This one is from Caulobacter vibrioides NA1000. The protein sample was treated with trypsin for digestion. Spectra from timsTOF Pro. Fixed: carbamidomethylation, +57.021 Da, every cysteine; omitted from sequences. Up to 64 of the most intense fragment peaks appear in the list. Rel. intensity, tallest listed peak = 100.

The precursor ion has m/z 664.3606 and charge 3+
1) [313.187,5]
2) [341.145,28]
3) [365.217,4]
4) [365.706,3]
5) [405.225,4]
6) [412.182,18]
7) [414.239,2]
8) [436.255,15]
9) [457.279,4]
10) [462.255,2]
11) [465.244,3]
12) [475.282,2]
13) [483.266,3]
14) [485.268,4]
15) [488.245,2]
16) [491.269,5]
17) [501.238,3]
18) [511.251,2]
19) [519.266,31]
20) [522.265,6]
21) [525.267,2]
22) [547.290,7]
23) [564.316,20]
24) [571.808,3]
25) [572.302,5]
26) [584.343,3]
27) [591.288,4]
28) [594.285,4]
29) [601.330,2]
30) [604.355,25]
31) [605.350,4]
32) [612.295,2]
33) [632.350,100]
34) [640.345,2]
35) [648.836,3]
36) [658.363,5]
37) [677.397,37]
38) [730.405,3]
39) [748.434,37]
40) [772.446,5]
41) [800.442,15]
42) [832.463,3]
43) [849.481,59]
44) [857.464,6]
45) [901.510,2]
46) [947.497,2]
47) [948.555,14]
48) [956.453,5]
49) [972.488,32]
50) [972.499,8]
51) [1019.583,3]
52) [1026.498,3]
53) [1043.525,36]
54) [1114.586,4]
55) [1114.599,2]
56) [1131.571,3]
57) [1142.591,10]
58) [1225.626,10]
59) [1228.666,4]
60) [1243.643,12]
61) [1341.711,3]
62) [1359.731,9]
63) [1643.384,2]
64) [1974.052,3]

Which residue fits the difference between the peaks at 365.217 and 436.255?
The distance between the peaks is 71.038, which fits the residue mass of alanine (A), 71.037.

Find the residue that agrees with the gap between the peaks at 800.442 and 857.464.
Measured gap 57.022 versus residue mass 57.021: a match to glycine (G).

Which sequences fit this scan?
RTFNIPAGDAVTALQAFAK
Probability: 99%
Alternative assignments: none

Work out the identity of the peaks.
ion	m/z
internal ALQ	313.19
internal PAGD	341.15
y3	365.22
b3	405.23
internal PAGDA	412.18
y4	436.26
a4	491.27
internal PAGDAV	511.25
b4	519.27
b10 2+	522.27
y5-NH3	547.29
y5	564.32
b11 2+	571.81
a5	604.36
b5	632.35
b13-H2O 2+	648.84
precursor-H2O 3+	658.36
y6	677.40
y7	748.43
a7	772.45
b7	800.44
y8-NH3	832.46
y8	849.48
b8	857.46
y9	948.56
b9	972.49
y10	1019.58
b10-NH3	1026.50
b10	1043.53
a11	1114.60
b11	1142.59
b12-H2O	1225.63
b12	1243.64
y14-H2O	1341.71
y14	1359.73